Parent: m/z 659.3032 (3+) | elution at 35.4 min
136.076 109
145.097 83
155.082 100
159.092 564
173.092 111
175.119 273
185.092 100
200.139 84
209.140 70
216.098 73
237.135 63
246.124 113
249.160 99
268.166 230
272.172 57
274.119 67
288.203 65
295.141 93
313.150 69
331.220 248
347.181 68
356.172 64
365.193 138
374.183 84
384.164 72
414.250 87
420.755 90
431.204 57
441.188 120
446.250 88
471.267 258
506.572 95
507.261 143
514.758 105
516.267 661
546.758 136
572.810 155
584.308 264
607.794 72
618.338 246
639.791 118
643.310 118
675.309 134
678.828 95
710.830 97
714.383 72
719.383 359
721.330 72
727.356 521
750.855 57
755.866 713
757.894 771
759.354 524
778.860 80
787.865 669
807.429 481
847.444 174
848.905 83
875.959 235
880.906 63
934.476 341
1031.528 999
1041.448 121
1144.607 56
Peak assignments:
* 159.092 = imm(W)
* 175.119 = y1
* 216.098 = b3
* 331.220 = y2
* 384.164 = b4-H2O
* 441.188 = b5-H2O
* 446.250 = y3
* 514.758 = y9-CH4SO^2
* 546.758 = y9^2
* 607.794 = y11-CH4SO^2
* 639.791 = y11^2
* 643.310 = y12-CH4SO^2
* 675.309 = y12^2
* 678.828 = y13-CH4SO^2
* 710.830 = y13^2
* 727.356 = y14-CH4SO^2
* 755.866 = y15-CH4SO^2
* 759.354 = y14^2
* 778.860 = y15-H2O^2
* 787.865 = y15^2
* 848.905 = y16-CH4SO^2
* 880.906 = y16^2
Suggested sequence: AGSWGPAAADEM[Oxidation]LAADDRR 99%
Modified residues: oxidation on M12
Intensity explained: 39%
Bond coverage: 10 of 18
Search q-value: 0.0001
Protein: Glucose-6-phosphate 1-dehydrogenase (zwf, Q0RH17)
Residues: 488-506
Observed mass: 1974.888 Da

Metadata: Organism: Frankia alni ACN14a. Recorded for this sample: strain: ACN14a. The protease used was trypsin. Spectra were acquired on Q Exactive.